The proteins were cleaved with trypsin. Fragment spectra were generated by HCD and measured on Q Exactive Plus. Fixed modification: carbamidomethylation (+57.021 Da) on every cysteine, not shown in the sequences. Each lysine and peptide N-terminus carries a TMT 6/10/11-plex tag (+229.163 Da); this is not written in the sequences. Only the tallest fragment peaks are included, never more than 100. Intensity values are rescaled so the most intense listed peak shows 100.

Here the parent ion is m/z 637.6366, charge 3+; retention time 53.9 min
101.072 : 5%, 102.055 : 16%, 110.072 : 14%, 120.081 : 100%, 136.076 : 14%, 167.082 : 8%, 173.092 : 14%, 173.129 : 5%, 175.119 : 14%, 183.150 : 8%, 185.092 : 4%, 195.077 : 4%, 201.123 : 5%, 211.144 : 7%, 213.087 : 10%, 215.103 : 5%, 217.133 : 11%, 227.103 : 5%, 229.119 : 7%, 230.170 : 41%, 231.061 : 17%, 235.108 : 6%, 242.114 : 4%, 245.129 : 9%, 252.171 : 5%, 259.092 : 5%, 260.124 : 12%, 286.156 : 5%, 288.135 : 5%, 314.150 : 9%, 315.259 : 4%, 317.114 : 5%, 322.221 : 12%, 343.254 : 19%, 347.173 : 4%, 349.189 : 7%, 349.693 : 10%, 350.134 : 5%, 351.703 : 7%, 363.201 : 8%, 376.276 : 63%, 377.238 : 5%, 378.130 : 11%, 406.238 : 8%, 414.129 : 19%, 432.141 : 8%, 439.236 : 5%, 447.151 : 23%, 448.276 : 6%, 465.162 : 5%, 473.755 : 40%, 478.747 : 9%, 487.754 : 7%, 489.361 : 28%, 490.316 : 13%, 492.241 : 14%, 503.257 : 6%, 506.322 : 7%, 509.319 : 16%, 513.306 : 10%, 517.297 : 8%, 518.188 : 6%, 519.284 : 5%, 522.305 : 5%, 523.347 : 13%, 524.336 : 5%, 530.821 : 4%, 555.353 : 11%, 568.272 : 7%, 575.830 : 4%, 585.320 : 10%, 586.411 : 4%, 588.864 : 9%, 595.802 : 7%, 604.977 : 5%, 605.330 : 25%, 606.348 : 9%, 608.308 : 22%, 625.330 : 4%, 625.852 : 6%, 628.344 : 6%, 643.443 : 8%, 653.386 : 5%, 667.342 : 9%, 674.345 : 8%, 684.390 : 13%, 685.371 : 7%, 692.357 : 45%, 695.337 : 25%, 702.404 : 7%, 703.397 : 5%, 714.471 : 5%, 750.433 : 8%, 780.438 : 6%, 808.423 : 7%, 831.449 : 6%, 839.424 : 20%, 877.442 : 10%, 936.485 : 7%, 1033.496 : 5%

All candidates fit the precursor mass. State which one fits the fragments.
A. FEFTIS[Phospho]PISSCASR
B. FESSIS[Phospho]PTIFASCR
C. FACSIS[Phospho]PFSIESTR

Candidate C, FACSIS[Phospho]PFSIESTR. Count of matched b and y ions: 2 for A, 2 for B and 12 for C.

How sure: 0.99
Assigned peaks: {"102.055": "E immonium", "120.081": "F immonium", "175.119": "y_1", "230.170": "cleaved tag", "363.201": "y_3", "377.238": "b_1", "448.276": "b_2", "492.241": "y_4", "503.257": "y_9-H3PO4^2", "604.977": "parent-H3PO4^3", "605.330": "y_5", "608.308": "b_3", "667.342": "a_4", "674.345": "y_6-H2O", "692.357": "y_6", "695.337": "b_4", "808.423": "b_5", "839.424": "y_7", "877.442": "b_6-H3PO4", "936.485": "y_8"}